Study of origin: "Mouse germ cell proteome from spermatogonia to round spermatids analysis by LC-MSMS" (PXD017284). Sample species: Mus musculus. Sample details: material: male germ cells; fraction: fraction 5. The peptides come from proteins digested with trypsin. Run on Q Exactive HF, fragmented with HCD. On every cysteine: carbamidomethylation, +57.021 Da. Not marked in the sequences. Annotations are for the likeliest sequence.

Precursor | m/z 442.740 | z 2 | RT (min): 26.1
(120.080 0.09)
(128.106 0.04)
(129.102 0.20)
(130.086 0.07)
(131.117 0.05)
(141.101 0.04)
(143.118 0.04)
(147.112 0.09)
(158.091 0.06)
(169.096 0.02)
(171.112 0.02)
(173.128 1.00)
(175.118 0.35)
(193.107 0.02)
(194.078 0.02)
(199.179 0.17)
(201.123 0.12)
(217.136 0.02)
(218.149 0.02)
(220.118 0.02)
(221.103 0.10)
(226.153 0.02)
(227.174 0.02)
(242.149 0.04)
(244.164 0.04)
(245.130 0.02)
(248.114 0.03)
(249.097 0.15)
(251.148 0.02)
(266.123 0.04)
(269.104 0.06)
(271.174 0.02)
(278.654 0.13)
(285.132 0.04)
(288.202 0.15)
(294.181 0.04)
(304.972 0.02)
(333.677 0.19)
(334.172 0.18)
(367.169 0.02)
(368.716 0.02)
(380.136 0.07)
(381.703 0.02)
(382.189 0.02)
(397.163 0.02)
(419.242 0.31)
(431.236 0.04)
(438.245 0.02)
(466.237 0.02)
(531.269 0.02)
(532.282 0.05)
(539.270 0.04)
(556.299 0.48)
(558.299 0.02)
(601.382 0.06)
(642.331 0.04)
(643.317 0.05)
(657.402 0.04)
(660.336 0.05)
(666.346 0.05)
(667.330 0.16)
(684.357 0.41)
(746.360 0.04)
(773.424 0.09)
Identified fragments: y1 at 175.12; y2 at 288.20; y3 at 419.24; y4 at 556.30; y4++ at 278.65; y5 at 684.36; b2 at 201.12; b4 at 466.24; y1-NH3 at 158.09; y2-NH3 at 271.17; y4-NH3 at 539.27; y5-NH3 at 667.33; y5-NH3++ at 334.17; a2 at 173.13; a4 at 438.25; int ML-CO at 217.14; int LQ at 242.15; int ML at 245.13; int QH at 266.12; int HM at 269.10; int HML at 382.19; int QHM at 397.16
Candidate: SLQHMLR
Confidence: confident
Mods: none
Matched intensity: 62%
Cleavages seen: 5 of 6
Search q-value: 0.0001
Precursor neutral mass: 883.465 Da